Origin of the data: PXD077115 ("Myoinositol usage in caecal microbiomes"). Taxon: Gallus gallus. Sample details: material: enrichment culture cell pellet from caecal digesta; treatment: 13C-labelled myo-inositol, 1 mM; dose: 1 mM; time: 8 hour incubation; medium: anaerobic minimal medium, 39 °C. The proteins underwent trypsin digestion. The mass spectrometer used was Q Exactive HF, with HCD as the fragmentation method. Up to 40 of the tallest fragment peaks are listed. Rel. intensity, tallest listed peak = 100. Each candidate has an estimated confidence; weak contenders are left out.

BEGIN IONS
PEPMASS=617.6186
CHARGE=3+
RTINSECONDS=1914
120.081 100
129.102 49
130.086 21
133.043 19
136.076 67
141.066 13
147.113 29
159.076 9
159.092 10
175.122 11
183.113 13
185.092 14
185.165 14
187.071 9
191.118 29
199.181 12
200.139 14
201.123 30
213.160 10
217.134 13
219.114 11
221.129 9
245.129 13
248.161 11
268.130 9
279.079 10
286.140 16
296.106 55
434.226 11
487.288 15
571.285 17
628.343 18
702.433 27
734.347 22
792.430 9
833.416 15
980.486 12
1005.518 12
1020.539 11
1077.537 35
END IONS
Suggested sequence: C[Carbamidomethyl]YTTTFPFVYHGETK
Conf.: 99%
PTMs: carbamidomethylation on C1 | Error: -0.3 ppm | Intensity explained: 62% | Backbone bonds with an ion: 8 of 14 | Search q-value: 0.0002 | Residues the ladder does not order: C1-F6, G12-E13
Fragment matches:
Imm-F: 120.081
Imm-Y: 136.076
a2: 296.106
y1-H2O: 129.102
y9: 1077.537
y1: 147.113
y6: 734.347
y1-NH3: 130.086
a1: 133.043
y5: 571.285
y7: 833.416
int. FP-CO: 217.134
int. FP: 245.129
y8: 980.486
y4: 434.226
y2: 248.161
int. GE: 187.071
int. GE-CO: 159.076